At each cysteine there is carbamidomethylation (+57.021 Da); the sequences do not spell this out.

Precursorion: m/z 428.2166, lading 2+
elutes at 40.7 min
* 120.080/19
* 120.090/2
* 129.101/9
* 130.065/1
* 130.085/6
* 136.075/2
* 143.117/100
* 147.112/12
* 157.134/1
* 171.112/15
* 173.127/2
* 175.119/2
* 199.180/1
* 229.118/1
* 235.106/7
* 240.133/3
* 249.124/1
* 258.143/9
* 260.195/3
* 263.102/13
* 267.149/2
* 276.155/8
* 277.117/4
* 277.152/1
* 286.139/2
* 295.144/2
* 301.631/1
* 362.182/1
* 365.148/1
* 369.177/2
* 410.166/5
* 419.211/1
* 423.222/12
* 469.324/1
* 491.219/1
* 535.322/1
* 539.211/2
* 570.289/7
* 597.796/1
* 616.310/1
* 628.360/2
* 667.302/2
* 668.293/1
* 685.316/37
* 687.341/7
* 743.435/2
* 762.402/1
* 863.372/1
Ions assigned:
143.117,a2
685.316,y5
120.080,immonium F
171.112,b2
263.102,internal DF
147.112,y1
423.222,y3
129.101,y1-H2O
258.143,a3
276.155,y2
570.289,y4
235.106,internal DF-CO
130.085,y1-NH3
410.166,internal DFF
277.117,internal FE
295.144,internal FF
539.211,internal DFFE
286.139,b3
667.302,y5-H2O
267.149,internal FF-CO
668.293,y5-NH3
249.124,internal FE-CO
419.211,precursor-H2O^2
229.118,internal ID
Best hit: GIDFFEK, very strong
Mods: none
Error: +1.4 ppm
Matched intensity: 87%
From protein: Transducer of Cdc42-dependent actin assembly protein 2 homolog (toca-2, Q9XUS7)
Protein positions: 24-30

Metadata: This one is from Caenorhabditis elegans. Recorded for this sample: material: embryos; treatment: heat stress (26 °C); extract: GFP-Trap immunoprecipitation. Enzyme: trypsin. Run on Orbitrap Exploris 480, fragmented with HCD.